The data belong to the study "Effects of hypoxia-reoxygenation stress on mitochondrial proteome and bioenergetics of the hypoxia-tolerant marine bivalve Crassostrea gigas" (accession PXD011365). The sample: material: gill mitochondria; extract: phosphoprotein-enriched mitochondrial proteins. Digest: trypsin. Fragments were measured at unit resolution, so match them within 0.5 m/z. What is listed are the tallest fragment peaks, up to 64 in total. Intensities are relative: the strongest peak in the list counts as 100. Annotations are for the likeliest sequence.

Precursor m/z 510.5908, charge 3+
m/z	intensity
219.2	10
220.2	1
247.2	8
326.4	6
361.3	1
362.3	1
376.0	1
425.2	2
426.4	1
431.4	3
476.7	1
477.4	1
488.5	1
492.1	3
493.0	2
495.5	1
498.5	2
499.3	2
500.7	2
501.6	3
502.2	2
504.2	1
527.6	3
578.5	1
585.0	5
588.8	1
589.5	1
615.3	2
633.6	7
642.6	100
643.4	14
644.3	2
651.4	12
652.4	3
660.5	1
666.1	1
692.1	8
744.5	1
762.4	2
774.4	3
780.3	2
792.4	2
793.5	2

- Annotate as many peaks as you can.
  219.2 a(2), 247.2 b(2), 326.4 y(5)²⁺, 425.2 y(3), 431.4 b(8)-H2O²⁺, 527.6 y(9)²⁺, 585.0 y(10)²⁺, 642.6 y(11)²⁺, 651.4 y(5), 652.4 y(5) iso1, 692.1 y(12)²⁺

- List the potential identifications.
    FVDDTTTVPEHLR (very strong)

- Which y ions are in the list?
  y3, y5, y9, y10, y11 and y12.